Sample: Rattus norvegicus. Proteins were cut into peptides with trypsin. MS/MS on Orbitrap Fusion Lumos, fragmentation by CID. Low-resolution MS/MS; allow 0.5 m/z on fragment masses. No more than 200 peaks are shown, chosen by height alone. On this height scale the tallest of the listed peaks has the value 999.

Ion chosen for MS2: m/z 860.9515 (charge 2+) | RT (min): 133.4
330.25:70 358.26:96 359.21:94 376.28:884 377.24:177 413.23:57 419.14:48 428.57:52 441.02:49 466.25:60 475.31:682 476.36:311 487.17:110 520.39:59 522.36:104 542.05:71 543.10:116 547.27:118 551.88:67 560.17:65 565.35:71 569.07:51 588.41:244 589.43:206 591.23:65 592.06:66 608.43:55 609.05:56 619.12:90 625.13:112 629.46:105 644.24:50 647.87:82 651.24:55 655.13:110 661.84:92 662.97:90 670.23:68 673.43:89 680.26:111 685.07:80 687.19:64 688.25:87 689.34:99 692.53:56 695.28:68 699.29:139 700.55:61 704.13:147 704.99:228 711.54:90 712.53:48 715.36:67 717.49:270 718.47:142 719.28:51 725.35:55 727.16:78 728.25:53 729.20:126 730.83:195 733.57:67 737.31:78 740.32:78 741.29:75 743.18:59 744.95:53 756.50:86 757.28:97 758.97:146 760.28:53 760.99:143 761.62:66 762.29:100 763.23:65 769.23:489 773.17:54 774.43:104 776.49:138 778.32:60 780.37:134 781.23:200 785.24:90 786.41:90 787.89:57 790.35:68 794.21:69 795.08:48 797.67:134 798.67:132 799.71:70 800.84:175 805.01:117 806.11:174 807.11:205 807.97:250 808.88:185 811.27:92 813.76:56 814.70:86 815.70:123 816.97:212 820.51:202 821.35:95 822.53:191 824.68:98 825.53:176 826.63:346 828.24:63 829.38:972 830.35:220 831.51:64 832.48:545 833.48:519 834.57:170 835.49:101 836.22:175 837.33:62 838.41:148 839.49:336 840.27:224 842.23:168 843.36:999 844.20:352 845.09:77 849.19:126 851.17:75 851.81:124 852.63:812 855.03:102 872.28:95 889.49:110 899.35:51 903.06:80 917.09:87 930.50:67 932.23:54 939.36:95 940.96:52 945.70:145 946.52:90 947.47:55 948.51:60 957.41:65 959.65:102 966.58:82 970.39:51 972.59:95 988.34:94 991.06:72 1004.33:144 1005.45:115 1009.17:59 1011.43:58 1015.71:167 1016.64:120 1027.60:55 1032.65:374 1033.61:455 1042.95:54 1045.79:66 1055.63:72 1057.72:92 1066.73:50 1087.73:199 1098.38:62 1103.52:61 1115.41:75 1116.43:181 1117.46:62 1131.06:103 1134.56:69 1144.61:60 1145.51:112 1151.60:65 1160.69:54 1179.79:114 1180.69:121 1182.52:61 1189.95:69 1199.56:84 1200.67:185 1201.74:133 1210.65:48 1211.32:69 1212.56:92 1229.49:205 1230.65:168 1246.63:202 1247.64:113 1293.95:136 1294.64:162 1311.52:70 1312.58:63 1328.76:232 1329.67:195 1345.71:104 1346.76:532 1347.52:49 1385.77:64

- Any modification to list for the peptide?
  Yes. Modification entry: oxidation on M6 and a TMT 6/10/11-plex tag on K13.

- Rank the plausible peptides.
  1) ALENNM(ox)SLDEIVK(tmt) (0.99)

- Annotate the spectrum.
  376.28 (y1), 475.31 (y2), 832.48 (y5), 769.23 (y11++), 1032.65 (y7), 717.49 (y4), 588.41 (y3), 1229.49 (b11-NH3), 1246.63 (b11), 1116.43 (b10-NH3), 377.24 (y1 13C), 825.53 (y12++), 1230.65 (b11-NH3 13C), 945.70 (y6), 718.47 (y4 13C), 1179.79 (y8), 1247.64 (b11 13C), 889.49 (b8), 1345.71 (b12), 689.34 (b6), 358.26 (y1-H2O), 946.52 (y6 13C), 1115.41 (b10-H2O), 1117.46 (b10-NH3 13C)